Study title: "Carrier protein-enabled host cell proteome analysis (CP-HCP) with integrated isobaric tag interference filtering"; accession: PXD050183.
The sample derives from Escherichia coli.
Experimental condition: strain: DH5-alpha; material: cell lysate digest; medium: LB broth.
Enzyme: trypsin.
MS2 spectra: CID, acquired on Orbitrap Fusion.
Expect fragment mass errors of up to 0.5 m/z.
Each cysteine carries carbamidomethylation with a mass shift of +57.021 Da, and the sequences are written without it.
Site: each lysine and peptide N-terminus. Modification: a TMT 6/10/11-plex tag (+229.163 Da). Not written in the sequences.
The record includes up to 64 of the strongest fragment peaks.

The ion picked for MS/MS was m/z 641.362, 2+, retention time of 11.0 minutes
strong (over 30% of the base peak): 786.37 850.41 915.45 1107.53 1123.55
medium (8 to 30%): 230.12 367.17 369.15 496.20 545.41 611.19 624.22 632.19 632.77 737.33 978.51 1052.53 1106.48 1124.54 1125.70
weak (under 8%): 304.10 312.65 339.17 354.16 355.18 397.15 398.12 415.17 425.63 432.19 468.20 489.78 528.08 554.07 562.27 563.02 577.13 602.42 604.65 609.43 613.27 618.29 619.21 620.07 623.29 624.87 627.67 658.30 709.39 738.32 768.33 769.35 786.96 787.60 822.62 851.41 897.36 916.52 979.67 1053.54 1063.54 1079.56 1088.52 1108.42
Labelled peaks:
304.10: y2 +ER
432.19: y3 +Q
658.30: y5 +LL
786.37: y6 +Q
915.45: y7 +E
367.17: b1 +H
496.20: b2 +E
624.22: b3 +Q
737.33: b4 +L
369.15: b4 2+
850.41: b5 +L
978.51: b6 +Q
1107.53: b7 +E
415.17: y3-NH3
768.33: y6-H2O
769.35: y6-NH3
897.36: y7-H2O
339.17: a1
468.20: a2
709.39: a4
1079.56: a7
545.41: y4 or b7-H2O 2+
632.19: prec-H2O 2+
738.32: b4 13C
851.41: b5 13C
916.52: y7 13C
979.67: b6 13C
1108.42: b7 13C
Ranking:
  HEQLLQER: 99%
PTMs: only the fixed ones | Formula: C52[13C]4H93N16[15N]O17 | Backbone bonds with an ion: 7 of 7 | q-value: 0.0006 | Source protein: Glycerol-3-phosphate transporter (glpT, P08194) | Protein positions: 442-449 | Species: Escherichia coli | Neutral mass: 1280.709 Da | Stretches of unproven order: none